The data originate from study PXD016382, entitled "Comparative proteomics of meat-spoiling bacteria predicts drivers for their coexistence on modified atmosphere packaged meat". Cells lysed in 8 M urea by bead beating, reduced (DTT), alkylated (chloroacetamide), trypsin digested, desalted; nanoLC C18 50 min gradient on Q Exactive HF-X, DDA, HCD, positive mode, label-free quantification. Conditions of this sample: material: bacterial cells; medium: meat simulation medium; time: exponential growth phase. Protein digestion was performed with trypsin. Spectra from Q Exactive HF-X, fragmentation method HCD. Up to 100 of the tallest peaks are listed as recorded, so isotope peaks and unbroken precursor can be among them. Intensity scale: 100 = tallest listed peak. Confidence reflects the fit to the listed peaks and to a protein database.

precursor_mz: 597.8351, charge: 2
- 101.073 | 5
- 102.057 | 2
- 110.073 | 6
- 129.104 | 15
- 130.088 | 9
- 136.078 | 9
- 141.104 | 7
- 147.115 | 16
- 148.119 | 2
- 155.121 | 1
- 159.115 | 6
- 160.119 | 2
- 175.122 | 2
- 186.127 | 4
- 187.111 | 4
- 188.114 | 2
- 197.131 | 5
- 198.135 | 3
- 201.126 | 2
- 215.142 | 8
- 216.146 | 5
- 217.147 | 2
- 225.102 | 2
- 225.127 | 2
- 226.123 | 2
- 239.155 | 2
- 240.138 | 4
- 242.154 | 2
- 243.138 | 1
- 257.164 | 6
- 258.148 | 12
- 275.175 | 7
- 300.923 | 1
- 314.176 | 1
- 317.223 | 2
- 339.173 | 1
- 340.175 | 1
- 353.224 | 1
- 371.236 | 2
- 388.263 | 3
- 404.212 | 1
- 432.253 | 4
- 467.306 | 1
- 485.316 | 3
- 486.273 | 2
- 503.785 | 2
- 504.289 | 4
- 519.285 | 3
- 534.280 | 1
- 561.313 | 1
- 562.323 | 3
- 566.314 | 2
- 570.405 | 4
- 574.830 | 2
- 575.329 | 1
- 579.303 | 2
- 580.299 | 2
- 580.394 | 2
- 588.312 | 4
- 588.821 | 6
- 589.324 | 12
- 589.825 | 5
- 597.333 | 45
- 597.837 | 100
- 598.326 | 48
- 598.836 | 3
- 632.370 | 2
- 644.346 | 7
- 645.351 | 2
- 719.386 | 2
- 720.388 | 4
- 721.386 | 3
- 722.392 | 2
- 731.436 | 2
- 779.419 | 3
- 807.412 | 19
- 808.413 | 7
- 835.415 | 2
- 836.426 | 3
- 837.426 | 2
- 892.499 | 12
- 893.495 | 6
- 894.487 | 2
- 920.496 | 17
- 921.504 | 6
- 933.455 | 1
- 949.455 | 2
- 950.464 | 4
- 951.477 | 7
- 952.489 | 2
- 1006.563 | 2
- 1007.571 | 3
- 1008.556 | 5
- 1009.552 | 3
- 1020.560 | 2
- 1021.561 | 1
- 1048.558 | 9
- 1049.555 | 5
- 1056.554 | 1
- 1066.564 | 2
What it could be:
  RLSETGYIQK, probability 0.99
Modifications: none | Formula: C52H87N15O17 | Calculated mass: 1193.6404 Da | Matched intensity: 52% | Cleavages seen: 5 of 9 | Protein match: Trehalose operon repressor (treR, A0A1D2K5J6) | Precursor neutral mass: 1193.656 Da | Order taken from the database: R1-E4, T5-G6
What each peak is: 597.84 (parent(2+)) | 807.41 (b7) | 920.50 (b8) | 147.12 (y1) | 129.10 (y1-18) | 258.15 (y2-17) | 892.50 (a8) | 589.32 (parent-17(2+)) | 130.09 (y1-17) | 136.08 (imm. Y) | 1048.56 (b9) | 808.41 (b7 isotope) | 275.18 (y2) | 644.35 (b6) | 257.16 (y2-18) | 893.50 (a8 isotope) | 921.50 (b8 isotope) | 1049.56 (b9 isotope) | 101.07 (imm. Q) | 589.83 (parent-17(2+) isotope) | 779.42 (a7) | 388.26 (y3) | 371.24 (y3-17) | 1020.56 (y9-18) | 148.12 (y1 isotope) | 645.35 (b6 isotope) | 486.27 (b4) | 102.06 (imm. E) | 404.21 (b7(2+)) | 1021.56 (y9-18 isotope)